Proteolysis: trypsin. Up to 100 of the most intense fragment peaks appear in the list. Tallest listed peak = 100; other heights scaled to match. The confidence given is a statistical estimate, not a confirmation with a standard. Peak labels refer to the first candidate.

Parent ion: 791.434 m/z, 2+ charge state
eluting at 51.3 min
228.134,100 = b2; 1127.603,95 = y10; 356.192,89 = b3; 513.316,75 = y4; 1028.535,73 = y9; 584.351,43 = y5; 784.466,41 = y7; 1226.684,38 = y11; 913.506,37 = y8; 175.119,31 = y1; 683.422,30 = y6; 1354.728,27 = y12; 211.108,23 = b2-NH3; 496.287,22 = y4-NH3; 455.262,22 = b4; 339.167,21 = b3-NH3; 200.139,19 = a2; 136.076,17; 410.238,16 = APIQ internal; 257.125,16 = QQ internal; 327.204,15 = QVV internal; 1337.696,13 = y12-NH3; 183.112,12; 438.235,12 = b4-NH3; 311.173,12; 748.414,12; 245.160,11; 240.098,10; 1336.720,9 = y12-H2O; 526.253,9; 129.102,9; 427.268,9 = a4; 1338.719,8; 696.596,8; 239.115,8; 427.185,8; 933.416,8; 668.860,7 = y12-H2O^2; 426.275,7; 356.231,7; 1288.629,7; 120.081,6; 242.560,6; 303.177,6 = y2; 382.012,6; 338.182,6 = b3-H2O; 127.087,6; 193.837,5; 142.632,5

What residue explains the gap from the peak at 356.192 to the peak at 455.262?
A gap of 99.070 fits valine (V), residue mass 99.068.

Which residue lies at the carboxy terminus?
R (arginine).

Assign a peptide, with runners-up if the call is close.
  VQQVVDETVAPIQR (almost certain, 99%)

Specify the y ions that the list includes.
y1, y2, y4, y5, y6, y7, y8, y9, y10, y11 and y12.

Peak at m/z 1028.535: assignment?
m/z 1028.535 is identified as y9, representing the last 9 residues (DETVAPIQR), charge 1+.